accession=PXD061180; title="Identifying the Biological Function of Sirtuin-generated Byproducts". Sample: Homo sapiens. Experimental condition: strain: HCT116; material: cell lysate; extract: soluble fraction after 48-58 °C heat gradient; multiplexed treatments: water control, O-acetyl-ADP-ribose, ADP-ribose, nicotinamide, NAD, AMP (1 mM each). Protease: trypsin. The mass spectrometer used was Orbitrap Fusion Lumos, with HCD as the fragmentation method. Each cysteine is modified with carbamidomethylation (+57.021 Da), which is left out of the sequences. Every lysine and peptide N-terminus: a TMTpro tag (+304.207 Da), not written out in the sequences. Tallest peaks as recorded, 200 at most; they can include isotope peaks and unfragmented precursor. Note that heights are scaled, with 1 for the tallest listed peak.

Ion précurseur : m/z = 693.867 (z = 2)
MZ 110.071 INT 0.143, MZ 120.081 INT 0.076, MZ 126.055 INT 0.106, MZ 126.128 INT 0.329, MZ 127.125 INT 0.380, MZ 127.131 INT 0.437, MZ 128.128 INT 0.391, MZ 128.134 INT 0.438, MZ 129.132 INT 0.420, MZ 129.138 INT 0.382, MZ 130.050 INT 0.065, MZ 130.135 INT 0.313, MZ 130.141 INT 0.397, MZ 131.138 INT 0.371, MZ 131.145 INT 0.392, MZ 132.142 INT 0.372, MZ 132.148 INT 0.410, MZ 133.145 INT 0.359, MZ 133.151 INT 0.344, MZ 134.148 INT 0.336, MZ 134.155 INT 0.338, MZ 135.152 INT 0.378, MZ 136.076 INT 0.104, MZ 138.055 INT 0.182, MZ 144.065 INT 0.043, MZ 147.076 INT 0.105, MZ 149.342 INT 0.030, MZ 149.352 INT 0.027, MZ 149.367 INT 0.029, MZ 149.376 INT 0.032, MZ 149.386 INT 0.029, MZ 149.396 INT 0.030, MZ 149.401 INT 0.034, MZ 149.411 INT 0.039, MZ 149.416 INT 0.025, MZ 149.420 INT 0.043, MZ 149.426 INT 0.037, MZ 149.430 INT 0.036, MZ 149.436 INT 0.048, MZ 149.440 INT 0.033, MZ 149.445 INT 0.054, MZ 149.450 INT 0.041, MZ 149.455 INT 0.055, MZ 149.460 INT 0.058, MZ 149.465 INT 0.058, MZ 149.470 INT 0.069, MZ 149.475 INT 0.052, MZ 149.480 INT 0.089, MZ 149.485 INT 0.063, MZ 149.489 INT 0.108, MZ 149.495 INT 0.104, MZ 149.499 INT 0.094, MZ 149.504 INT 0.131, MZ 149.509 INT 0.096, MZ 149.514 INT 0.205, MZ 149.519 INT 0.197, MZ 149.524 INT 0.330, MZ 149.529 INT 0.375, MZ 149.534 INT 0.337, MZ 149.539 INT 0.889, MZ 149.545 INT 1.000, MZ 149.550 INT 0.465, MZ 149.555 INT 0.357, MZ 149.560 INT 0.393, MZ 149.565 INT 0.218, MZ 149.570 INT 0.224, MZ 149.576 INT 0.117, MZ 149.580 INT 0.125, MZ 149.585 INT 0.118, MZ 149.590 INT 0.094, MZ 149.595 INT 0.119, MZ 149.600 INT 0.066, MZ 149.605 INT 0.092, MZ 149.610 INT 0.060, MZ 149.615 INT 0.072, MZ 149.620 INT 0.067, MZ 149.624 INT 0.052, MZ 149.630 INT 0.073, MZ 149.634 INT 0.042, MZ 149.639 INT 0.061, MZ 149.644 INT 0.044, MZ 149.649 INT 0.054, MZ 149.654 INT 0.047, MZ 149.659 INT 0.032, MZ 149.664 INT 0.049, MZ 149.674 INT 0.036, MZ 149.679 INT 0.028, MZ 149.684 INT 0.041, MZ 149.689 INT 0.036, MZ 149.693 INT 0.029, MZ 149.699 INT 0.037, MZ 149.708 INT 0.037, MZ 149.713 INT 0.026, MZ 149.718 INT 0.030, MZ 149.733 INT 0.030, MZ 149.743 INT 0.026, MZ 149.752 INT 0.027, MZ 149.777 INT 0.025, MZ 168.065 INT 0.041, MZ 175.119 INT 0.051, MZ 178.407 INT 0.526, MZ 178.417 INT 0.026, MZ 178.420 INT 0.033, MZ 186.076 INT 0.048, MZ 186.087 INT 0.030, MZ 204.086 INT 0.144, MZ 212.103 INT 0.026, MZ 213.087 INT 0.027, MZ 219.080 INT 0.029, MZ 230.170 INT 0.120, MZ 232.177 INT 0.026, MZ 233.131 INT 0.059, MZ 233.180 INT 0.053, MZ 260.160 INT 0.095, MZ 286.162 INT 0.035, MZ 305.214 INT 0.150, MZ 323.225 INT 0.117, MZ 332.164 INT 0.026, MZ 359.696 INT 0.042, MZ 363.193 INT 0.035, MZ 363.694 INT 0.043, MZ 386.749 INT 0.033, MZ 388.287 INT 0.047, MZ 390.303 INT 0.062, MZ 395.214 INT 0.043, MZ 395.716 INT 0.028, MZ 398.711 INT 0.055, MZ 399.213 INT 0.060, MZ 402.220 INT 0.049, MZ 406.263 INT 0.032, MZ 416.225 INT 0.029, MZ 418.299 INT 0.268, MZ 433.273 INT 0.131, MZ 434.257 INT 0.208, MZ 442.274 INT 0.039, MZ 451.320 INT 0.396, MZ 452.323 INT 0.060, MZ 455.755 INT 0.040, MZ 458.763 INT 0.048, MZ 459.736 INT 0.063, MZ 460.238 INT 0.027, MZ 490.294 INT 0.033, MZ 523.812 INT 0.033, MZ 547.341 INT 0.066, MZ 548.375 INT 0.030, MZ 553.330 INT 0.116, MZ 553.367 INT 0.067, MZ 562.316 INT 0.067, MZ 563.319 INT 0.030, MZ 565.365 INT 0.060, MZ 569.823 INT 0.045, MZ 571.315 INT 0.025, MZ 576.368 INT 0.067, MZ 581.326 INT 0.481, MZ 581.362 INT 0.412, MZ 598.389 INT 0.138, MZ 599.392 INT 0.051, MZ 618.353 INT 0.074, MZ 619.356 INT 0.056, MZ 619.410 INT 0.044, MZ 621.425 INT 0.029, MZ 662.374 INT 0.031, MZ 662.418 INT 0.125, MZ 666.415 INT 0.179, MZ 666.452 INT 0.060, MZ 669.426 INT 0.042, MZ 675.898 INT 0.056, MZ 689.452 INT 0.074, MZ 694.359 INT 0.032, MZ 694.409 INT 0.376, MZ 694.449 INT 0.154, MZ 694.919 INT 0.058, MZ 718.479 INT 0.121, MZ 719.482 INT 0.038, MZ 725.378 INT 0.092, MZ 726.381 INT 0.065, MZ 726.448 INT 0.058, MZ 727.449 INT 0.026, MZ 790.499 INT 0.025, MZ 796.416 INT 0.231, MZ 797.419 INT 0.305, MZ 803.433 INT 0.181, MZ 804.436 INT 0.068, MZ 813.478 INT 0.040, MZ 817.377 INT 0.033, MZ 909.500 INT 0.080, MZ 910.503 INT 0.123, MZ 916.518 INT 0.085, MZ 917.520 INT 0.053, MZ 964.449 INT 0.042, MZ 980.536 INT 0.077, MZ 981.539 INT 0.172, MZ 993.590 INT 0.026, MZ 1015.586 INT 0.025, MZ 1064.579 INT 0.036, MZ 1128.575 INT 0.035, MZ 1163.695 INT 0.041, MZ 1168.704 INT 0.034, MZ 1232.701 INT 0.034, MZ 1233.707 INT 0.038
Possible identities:
1. QEYALAM(ox)IQ (probable, 85%)
2. none of these (outside chance, 15%)
Mods: oxidation on M7 | Chemical formula: C55[13C]7H100N12[15N]2O19S | Calculated monoisotopic mass: 1385.7185 Da | Cleavages seen: 8 of 8 | Observed mass: 1385.719 Da | Stretches of unproven order: none
Peak identities:
147.076,y1 +Q
260.160,y2 +I
433.273,b1 +Q
562.316,b2 +E
725.378,b3 +Y
796.416,b4 +A
909.500,b5 +L
980.536,b6 +A
136.076,Imm-Y
305.214,cleaved tag
126.128,reporter ion
127.125,reporter ion
127.131,reporter ion
128.128,reporter ion
128.134,reporter ion
129.132,reporter ion
129.138,reporter ion
130.135,reporter ion
130.141,reporter ion
131.138,reporter ion
131.145,reporter ion
132.142,reporter ion
132.148,reporter ion
133.145,reporter ion
133.151,reporter ion
134.148,reporter ion
134.155,reporter ion
135.152,reporter ion
563.319,b2 M+1
726.381,b3 M+1